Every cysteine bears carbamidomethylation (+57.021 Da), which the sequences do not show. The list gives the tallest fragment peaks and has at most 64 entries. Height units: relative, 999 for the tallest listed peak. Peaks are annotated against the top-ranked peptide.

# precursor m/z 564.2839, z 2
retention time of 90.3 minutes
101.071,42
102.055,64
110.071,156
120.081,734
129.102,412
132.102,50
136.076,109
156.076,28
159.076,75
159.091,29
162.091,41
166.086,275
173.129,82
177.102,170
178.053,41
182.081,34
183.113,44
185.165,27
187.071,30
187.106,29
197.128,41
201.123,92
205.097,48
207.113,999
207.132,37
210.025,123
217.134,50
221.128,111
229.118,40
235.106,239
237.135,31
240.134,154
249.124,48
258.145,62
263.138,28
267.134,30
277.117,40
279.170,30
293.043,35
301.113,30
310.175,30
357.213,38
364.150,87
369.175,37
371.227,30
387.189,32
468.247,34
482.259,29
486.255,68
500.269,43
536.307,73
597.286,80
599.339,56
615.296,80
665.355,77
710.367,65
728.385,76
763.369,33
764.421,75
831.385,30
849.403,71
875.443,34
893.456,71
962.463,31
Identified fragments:
166.086 → y1
279.170 → y2
536.307 → y4
665.355 → y5
764.421 → y6
893.456 → y7
235.106 → b2
364.150 → b3
849.403 → b7
875.443 → y7-18
831.385 → b7-18
207.113 → a2
201.123 → int EV-28
229.118 → int EV
240.134 → int EK-18
249.124 → int FE-28
258.145 → int EK
277.117 → int FE
357.213 → int VEK
369.175 → int EKE-18
371.227 → int KEL
387.189 → int EKE
486.255 → int EVEK
500.269 → int EKEL
102.055 → imm. E
120.081 → imm. F
Leading candidate: SFEVEKELF (0.99)
Modified residues: none
Elemental formula: C53H78N10O17
Precursor mass error: -1.2 ppm
Share of listed intensity explained: 59%
Backbone bonds with an ion: 6 of 8
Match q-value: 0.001
From protein: Threonine--tRNA ligase 1, cytoplasmic (TARS1, P26639)
Location: 398-406
Organism: Homo sapiens
Order taken from the database: S1-F2, K6-E7

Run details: This one is from Homo sapiens. Sample conditions: material: prefrontal cortex, sarkosyl-insoluble filament extract; clinical group: FTLD-TDP type C; extract: sarkosyl-insoluble, chymotrypsin digest; fraction: 1. The proteins underwent chymotrypsin digestion. Recorded with HCD fragmentation (instrument: Q Exactive Plus).